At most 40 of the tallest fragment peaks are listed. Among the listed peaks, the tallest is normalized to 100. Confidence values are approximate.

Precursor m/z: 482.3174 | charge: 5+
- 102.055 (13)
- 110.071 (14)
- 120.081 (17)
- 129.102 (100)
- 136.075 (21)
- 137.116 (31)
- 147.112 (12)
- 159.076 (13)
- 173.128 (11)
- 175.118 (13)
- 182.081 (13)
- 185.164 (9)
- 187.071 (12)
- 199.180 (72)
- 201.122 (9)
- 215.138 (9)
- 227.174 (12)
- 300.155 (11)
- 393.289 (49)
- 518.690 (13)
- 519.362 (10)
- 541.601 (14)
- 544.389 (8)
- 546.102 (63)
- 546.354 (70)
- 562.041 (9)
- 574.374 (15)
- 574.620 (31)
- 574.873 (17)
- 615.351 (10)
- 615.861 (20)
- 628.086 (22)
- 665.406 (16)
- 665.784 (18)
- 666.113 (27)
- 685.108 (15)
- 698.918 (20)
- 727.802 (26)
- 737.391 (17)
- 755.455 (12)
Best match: LIGELAKEIRKKKDLKIRKK
Posterior probability: 0.90
Modified residues: none
Molecular formula: C109H203N33O27
Precursor mass error: -0.8 ppm
Taxon: Homo sapiens
Residues the ladder does not order: G3-E4, A6-E8, I9-D14, L15-K16, I17-K19
Peak identities:
| m/z | ion |
|---|---|
| 147.112 | y1 |
| 544.389 | y4 |
| 393.289 | y6²⁺ |
| 518.690 | y12³⁺ |
| 628.086 | y15³⁺ |
| 665.784 | y16³⁺ |
| 727.802 | y18³⁺ |
| 227.174 | b2 |
| 129.102 | y1-H2O |
| 199.180 | a2 |
| 300.155 | internal IGE |
| 102.055 | imm. E |
| 666.113 | y16³⁺ 13C |

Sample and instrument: The sample was prepared from Homo sapiens. Sample conditions: material: cell lysate; method: SILAC, Q Exactive; silac pair: MCF-10A vs MCF-7. The proteins had been digested by trypsin. Peptides were fragmented with HCD.